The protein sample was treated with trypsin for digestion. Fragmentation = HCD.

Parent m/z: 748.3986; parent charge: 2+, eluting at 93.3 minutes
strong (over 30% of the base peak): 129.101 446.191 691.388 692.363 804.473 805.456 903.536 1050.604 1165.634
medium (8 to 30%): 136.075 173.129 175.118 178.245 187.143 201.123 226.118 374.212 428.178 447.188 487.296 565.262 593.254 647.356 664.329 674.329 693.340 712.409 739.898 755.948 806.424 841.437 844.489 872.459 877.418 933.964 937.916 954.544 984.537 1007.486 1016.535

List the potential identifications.
SDKDFVIGFIAQR
Est. probability: 99%
Not ruled out: -

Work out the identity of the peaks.
804.473: y7
691.388: y6
903.536: y8
1165.634: y10
1050.604: y9
446.191: b4
593.254: b5
428.178: b4-H2O
175.118: y1
374.212: y3
487.296: y4
565.262: a5

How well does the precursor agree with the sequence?
The mass error is -0.3 ppm, as the calculated m/z is 748.3988.